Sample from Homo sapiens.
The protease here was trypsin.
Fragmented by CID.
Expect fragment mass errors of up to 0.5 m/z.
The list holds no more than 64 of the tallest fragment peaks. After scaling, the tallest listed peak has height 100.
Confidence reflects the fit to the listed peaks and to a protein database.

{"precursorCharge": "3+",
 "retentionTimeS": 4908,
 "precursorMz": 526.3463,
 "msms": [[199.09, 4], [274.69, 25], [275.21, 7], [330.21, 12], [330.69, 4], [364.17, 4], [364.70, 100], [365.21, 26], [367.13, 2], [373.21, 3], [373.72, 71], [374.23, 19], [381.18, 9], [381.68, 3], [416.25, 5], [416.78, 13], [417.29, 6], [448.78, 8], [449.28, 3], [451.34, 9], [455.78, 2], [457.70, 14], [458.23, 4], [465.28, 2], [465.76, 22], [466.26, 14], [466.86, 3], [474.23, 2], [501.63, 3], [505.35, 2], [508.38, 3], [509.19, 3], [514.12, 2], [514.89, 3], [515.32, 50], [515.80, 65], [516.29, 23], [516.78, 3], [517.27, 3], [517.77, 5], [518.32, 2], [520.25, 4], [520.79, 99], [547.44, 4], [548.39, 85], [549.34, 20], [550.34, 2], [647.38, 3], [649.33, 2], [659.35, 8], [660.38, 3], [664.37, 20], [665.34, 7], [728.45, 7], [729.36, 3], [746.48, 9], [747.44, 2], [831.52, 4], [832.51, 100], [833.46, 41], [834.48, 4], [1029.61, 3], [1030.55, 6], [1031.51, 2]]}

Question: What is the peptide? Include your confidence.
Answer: [TMTpro]-LQSVVVVPK[TMTpro] - 98%

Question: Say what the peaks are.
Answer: {"274.69": "y2^2", "365.21": "y4-17^2 or y4-18^2", "373.72": "y4^2", "416.25": "b5^2", "451.34": "y1", "465.76": "b6^2", "515.80": "b7^2", "520.79": "precursor-18^3", "548.39": "y2", "549.34": "y2 13C", "647.38": "y3", "746.48": "y4", "747.44": "y4 13C", "831.52": "b5", "1029.61": "b7"}

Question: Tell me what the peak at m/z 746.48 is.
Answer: The signal at m/z 746.48 is annotated y4: the last 4 residues (VVPK), charge 1+.